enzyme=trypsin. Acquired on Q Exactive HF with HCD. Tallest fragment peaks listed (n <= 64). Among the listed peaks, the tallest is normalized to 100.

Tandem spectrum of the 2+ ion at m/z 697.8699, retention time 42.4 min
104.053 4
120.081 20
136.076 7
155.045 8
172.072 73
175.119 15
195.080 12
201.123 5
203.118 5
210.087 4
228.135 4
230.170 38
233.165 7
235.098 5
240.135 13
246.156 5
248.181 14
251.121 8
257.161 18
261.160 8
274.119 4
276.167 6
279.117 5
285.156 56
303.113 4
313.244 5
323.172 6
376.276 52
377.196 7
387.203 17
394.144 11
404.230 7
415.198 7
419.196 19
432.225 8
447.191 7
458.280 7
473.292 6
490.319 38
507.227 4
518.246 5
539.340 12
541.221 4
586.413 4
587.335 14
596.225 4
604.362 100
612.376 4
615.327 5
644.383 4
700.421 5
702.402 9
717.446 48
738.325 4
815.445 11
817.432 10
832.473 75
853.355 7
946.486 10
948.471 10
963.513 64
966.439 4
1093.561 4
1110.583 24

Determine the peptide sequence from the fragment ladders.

The uncharged mass of the precursor at m/z 697.8699 (2+) is 1393.725 Da.

Stepping through the y ions from the C-terminus, beginning from water plus a proton (19.018):
y1 376.276: +357.258 = K(+229.16)
y2 490.319: +114.043 = N
y3 604.362: +114.043 = N
y4 717.446: +113.084 = L/I
y5 832.473: +115.027 = D
y6 963.513: +131.040 = M
y7 1110.583: +147.070 = F
End of the y ladder to MH+: 284.15 = tentatively Q + R, order unknown

b ions in order from the N-terminus, measured from a proton (1.007):
b2 172.072: +171.065 = tentatively G + N, order unknown
b3 285.156: +113.084 = L/I
b4 432.225: +147.069 = F

That gives (171.065 Da)LFMDLNNK(+229.16); these steps do not settle the rest. Any L could be I.

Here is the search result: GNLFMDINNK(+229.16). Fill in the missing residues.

GN weighs 171.064, for the gap of 171.065.
The peptide's calculated mass is 1393.723 Da.

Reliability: very high, 99%
Assigned peaks: 604.36 (y3) | 832.47 (y5) | 172.07 (b2) | 963.51 (y6) | 285.16 (b3) | 376.28 (y1) | 717.45 (y4) | 490.32 (y2) | 230.17 (cleaved tag) | 1110.58 (y7) | 120.08 (immonium F) | 257.16 (a3) | 587.34 (y3-NH3) | 815.45 (y5-NH3) | 394.14 (internal-FMD) | 946.49 (y6-NH3) | 155.05 (b2-NH3) | 251.12 (internal-FM-CO) | 261.16 (internal-LF) | 432.23 (b4) | 233.17 (internal-LF-CO) | 404.23 (a4) | 415.20 (b4-NH3) | 473.29 (y2-NH3) | 700.42 (y4-NH3) | 279.12 (internal-FM) | 104.05 (immonium M) | 1093.56 (y7-NH3) | 507.23 (internal-LFMD) | 228.14 (internal-NL)